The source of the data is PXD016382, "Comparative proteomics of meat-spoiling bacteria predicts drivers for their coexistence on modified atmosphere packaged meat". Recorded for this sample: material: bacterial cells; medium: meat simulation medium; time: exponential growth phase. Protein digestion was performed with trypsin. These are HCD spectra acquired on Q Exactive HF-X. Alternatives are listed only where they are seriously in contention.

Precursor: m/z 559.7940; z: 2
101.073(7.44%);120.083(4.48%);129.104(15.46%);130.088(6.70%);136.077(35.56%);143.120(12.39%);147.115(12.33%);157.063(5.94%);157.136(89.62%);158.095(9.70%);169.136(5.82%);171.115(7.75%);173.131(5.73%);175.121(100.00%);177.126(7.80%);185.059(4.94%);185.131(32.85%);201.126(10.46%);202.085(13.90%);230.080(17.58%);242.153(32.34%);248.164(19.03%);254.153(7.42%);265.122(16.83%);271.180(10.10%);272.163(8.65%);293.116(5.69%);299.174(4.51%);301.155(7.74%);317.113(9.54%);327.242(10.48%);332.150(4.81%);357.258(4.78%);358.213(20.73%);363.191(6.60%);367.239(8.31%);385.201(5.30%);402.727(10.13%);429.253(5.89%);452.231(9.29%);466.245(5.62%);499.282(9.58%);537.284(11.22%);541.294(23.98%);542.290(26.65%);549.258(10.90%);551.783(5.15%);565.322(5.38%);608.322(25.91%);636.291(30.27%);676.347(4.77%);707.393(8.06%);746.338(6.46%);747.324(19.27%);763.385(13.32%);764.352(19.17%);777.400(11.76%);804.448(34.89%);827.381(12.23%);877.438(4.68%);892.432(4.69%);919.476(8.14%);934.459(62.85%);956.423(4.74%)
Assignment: AIGLQSGEDTK, 99%
Chemical formula: C46H79N13O19
Precursor error: +10.7 ppm
Share of listed intensity explained: 39%
Bonds covered: 8 of 10
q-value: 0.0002
Observed mass: 1117.573 Da
Peak assignments:
mz,ion
101.073,imm Q
129.104,y1-H2O
130.088,y1-NH3
147.115,y1
157.136,a2
185.131,b2
242.153,b3
248.164,y2
299.174,GLQ internal
363.191,y3
549.258,y5
636.291,y6
746.338,y7-H2O
747.324,y7-NH3
764.352,y7
877.438,y8
934.459,y9
Probable second peptide in the scan: SNDPVAAYQR, charge 2, m/z 560.78; its peaks: y1 175.121, b2 202.085, b3 317.113, y3 466.245, y4 537.284, y5 608.322, y6 707.393, y7 804.448, y8 919.476